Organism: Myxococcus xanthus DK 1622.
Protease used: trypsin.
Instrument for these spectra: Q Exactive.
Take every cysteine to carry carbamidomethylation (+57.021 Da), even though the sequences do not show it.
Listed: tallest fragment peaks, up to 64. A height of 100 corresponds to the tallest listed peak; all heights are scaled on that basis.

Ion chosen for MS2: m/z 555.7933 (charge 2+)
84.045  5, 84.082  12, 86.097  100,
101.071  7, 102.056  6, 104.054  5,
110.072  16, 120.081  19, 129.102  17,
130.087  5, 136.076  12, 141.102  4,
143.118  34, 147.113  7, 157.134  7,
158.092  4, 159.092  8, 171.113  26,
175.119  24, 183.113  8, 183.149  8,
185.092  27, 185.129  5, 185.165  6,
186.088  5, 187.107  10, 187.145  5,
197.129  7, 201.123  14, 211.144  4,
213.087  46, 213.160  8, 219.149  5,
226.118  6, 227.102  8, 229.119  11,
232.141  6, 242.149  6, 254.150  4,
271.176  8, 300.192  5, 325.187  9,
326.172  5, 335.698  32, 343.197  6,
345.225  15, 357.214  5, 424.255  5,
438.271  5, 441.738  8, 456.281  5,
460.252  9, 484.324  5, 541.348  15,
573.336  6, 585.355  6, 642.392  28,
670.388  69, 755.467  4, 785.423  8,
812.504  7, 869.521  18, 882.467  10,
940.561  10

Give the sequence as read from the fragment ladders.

At charge 2+, a precursor m/z of 555.7933 gives a neutral mass of 1109.572 Da.

Take water plus a proton (19.018) as the start and read the y series from the C-terminus:
y1 175.119: +156.101 = R
y3 345.225: +170.106 = a gap that could be A + V, or G + L/I
y4 460.252: +115.027 = D
y5 573.336: +113.084 = L/I
y6 670.388: +97.052 = P
y7 785.423: +115.035 = D
y8 882.467: +97.044 = P
What remains between the final y ion and the whole peptide (MH+)? 228.11 = a gap that could be D + L/I, or E + V, or M + P

Beginning at a proton (1.007), read the b ions from the N-terminus:
b2 229.119: +228.112 = a gap that could be D + L/I, or E + V, or M + P
b3 326.172: +97.053 = P

Reading, N- to C-terminus: {228.112}PDPLD{170.106}R (unresolved stretches are given as masses). L stands for leucine or isoleucine, which have the same mass.

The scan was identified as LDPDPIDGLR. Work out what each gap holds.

228.112 Da is LD, whose residues add up to 228.111.
170.106 Da is GL, whose residues add up to 170.106.
Total: 1109.572 Da calculated, 1109.572 Da from the precursor.

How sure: high
Fragment matches:
m/z 86.097: imm. L/I
m/z 158.092: y1-NH3
m/z 175.119: y1
m/z 201.123: a2
m/z 229.119: b2
m/z 271.176: y2-NH3
m/z 326.172: b3
m/z 335.698: y6(2+)
m/z 345.225: y3
m/z 441.738: y8(2+)
m/z 460.252: y4
m/z 573.336: y5
m/z 670.388: y6
m/z 785.423: y7
m/z 882.467: y8